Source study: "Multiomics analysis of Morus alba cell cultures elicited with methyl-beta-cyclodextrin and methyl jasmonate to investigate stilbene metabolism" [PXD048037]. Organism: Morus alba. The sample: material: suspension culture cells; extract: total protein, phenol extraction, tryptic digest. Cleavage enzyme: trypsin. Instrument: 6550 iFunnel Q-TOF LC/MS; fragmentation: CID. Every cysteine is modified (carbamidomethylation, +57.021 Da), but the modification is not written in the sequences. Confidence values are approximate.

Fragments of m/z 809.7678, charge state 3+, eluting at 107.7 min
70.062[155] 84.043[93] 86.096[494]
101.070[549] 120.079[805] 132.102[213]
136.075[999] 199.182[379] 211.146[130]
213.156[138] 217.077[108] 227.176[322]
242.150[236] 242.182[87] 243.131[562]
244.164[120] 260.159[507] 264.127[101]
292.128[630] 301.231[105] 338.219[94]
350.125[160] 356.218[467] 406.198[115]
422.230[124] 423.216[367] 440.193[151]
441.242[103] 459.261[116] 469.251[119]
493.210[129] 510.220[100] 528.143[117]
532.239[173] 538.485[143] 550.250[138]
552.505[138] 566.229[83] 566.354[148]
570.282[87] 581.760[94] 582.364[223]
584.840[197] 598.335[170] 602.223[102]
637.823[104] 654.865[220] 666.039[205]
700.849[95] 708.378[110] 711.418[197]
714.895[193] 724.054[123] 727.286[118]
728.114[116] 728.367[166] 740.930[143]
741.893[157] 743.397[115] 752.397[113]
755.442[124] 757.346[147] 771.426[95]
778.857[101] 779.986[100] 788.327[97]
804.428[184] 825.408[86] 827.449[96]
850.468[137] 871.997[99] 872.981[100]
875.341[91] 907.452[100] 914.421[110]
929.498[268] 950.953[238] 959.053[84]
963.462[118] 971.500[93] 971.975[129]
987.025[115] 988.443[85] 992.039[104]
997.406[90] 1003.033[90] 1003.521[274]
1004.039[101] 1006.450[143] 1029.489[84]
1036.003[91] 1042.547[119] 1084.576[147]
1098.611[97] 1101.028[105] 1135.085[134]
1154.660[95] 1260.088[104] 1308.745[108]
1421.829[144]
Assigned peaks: immonium Y at 136.075, immonium F at 120.079, internal-YQ at 292.128, y2-NH3 at 243.131, immonium Q at 101.070, y2 at 260.159, immonium L/I at 86.096, b3 at 356.218, a2 at 199.182, y3 at 423.216, b2 at 227.176, b16²⁺ at 929.498, y2-H2O at 242.150, y1 at 132.102, b12²⁺ at 711.418, b10²⁺ at 598.335, immonium P at 70.062, b5 at 566.354, b18²⁺ at 1084.576, b12 at 1421.829, y8 at 1006.450, y3-NH3 at 406.198, b11 at 1308.745, b15²⁺ at 871.997, b9 at 1098.611, immonium E-H2O at 84.043, b17²⁺ at 1003.033, y4 at 570.282, y8-H2O at 988.443
Sequence: LLEPIKEQFPIISYADFYQL
ID confidence: 70%
Other candidates: LLEPIKEQFPILSYADFYQL (prob. 25%)
Measured neutral mass: 2426.282 Da